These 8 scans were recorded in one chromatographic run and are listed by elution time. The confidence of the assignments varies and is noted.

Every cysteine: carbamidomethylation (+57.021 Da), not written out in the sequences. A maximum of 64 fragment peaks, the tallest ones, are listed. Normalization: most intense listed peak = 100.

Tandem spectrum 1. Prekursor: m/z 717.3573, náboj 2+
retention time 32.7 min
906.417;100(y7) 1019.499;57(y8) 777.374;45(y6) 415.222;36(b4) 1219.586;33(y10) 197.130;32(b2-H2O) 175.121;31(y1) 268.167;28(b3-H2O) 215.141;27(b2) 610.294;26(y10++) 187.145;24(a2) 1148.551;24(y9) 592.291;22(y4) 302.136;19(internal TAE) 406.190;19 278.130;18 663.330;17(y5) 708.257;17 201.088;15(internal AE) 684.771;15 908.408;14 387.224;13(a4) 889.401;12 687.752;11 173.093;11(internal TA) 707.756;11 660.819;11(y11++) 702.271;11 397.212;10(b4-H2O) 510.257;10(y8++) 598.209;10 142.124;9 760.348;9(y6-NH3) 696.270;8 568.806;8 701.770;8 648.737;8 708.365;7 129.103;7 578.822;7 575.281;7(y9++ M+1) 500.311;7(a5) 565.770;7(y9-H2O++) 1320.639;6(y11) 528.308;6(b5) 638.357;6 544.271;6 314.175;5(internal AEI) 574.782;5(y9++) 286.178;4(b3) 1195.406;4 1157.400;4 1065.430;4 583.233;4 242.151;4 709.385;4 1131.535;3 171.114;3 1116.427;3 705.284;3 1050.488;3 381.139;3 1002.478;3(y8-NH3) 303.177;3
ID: LTAEIENAKCQ[Deamidated]R (prob. 99%)
Explained intensity: 72% | Source protein: Keratin, type II cuticular Hb5 (KRT85, P78386) | Residues: 349-360

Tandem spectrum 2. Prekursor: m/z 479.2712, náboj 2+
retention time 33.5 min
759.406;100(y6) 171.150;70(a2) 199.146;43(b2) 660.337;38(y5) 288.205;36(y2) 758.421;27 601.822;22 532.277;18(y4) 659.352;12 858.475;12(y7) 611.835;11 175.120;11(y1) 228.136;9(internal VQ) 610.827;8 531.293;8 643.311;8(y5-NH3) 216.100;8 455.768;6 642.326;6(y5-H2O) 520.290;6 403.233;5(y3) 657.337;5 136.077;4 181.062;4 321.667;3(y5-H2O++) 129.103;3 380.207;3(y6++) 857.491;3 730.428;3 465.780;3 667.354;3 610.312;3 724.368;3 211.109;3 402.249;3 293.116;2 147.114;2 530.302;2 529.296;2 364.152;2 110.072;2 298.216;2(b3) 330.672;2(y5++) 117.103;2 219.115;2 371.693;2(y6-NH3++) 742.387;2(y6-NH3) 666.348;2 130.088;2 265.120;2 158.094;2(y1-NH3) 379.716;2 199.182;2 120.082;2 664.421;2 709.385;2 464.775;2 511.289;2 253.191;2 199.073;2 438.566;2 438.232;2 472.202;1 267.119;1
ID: VVVQEN[Deamidated]LR (prob. 99%)
Explained intensity: 66% | Source protein: Purine nucleoside phosphorylase LACC1 (LACC1, Q8IV20) | Residues: 223-230

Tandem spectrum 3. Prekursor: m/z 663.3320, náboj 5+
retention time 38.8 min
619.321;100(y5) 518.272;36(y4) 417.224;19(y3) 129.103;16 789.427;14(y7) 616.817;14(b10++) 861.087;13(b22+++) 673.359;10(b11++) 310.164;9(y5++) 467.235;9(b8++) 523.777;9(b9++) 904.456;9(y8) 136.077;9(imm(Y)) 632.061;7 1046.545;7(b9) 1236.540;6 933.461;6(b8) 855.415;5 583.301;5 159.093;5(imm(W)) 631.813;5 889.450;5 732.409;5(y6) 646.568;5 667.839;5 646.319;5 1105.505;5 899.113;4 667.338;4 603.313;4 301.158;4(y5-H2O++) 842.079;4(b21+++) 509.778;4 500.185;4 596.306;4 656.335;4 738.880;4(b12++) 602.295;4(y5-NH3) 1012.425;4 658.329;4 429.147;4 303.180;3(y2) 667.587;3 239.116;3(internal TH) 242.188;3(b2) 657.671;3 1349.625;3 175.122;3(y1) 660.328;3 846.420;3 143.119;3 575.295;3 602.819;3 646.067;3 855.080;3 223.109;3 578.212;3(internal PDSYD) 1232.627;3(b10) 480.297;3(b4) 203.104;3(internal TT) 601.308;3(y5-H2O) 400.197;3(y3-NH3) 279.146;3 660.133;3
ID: IKTHHSNDIWIMGRKEPDSYDGITTNQR (prob. 98%)
Explained intensity: 69% | Source protein: Purine nucleoside phosphorylase LACC1 (LACC1, Q8IV20) | Residues: 246-273

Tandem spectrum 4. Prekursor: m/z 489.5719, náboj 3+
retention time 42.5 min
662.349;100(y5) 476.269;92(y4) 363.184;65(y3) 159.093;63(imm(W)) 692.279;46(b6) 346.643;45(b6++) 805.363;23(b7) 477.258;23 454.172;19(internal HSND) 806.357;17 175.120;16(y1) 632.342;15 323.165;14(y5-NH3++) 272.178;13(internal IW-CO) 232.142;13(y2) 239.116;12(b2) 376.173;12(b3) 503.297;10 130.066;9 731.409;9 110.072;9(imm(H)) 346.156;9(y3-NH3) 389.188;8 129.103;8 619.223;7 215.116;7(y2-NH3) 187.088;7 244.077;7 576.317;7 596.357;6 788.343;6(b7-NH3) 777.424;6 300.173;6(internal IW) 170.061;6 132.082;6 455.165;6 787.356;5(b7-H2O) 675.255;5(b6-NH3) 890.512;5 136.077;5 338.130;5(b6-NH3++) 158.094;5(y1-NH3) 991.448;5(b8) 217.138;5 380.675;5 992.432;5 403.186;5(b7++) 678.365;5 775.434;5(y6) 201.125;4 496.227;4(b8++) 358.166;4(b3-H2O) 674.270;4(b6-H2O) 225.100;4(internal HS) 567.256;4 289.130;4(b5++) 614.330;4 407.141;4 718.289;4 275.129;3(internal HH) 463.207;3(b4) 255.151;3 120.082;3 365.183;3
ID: THHSNDIWIMGR (prob. 99%)
Explained intensity: 75% | Source protein: Purine nucleoside phosphorylase LACC1 (LACC1, Q8IV20) | Residues: 248-259

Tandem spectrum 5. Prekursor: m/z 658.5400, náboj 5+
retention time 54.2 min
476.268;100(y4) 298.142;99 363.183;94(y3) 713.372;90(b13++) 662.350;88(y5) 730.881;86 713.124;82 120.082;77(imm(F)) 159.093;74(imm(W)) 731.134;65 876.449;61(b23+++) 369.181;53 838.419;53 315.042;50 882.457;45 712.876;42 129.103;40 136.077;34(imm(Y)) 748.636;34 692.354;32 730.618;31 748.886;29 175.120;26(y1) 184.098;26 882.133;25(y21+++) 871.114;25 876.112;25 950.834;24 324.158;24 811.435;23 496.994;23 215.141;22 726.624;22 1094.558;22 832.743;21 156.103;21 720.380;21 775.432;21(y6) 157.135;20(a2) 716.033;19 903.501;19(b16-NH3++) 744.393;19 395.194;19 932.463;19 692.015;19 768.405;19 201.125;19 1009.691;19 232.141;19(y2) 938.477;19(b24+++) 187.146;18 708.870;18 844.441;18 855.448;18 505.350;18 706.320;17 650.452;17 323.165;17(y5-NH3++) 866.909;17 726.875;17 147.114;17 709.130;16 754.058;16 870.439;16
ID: LANAAGFNVEKFYRIKTHHSNDIWIMGR (prob. 90%)
Explained intensity: 36% | Source protein: Purine nucleoside phosphorylase LACC1 (LACC1, Q8IV20) | Residues: 232-259

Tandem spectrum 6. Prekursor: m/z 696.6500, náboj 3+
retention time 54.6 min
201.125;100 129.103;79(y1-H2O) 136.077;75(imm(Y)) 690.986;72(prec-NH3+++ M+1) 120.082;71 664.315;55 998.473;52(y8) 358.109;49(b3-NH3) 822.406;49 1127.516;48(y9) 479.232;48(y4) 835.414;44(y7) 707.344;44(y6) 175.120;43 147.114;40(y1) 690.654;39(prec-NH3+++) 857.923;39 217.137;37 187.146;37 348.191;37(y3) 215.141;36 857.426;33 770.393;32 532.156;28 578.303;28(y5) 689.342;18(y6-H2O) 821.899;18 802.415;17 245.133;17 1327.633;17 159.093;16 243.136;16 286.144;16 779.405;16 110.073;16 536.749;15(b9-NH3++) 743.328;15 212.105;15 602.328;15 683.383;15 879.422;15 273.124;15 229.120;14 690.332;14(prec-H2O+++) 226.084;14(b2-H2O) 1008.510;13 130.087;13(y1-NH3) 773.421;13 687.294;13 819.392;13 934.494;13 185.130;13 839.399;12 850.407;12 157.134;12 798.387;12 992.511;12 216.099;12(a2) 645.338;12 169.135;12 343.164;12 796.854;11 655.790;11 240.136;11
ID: QDMACLLKEYQEVMNSK via the M+1 peak (prob. 50%); Q[Deamidated]DMACLLKEYQEVMNSK (prob. 35%)
Either deamidation, or the instrument picked a heavier isotope.

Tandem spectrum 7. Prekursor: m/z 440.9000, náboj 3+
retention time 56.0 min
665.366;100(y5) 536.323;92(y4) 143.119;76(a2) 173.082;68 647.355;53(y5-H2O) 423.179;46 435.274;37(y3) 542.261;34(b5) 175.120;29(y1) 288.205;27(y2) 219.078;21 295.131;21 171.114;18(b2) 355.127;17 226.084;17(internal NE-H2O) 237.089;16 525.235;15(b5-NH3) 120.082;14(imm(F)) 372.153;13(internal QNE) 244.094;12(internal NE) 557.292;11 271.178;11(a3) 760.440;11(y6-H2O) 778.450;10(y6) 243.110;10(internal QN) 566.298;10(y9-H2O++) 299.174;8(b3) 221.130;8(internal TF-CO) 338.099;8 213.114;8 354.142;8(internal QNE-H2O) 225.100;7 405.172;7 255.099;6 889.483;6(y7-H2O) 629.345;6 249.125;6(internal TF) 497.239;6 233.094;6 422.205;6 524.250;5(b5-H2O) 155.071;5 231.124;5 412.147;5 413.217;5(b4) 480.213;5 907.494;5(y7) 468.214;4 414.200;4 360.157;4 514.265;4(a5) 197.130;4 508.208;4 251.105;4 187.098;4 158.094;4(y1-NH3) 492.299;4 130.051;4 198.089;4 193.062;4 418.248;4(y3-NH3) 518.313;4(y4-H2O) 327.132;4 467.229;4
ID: GIQNEIETFLR via the M+1 peak (prob. 80%); GIQN[Deamidated]EIETFLR (prob. 10%)
Source protein: Purine nucleoside phosphorylase LACC1 (LACC1, Q8IV20) | Residues: 159-169

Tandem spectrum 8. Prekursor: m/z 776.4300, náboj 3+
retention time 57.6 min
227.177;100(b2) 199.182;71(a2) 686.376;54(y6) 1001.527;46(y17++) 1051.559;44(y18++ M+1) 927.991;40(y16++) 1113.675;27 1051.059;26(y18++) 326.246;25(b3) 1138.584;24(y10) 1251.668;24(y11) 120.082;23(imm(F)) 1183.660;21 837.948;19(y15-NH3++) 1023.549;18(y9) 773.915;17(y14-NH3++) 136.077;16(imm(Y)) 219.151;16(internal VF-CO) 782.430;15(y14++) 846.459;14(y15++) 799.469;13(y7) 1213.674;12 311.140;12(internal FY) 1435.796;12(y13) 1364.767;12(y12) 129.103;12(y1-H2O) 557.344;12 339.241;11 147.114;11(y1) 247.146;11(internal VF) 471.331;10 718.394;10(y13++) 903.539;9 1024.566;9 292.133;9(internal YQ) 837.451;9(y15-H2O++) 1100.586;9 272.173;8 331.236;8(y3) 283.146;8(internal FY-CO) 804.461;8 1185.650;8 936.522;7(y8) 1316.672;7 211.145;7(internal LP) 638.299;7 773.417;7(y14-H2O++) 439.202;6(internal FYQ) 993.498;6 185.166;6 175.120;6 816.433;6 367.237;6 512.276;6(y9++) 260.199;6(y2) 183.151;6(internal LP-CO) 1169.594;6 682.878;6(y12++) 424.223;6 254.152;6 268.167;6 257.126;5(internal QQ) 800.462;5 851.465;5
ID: LLVFYQQALLDSHLPEEALK (prob. 99%)
Explained intensity: 78% | Source protein: Centrosome-associated protein ALMS1 (ALMS1, Q8TCU4) | Residues: 817-836

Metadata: The analysed material came from Homo sapiens. enzyme=trypsin. Dissociation method: HCD.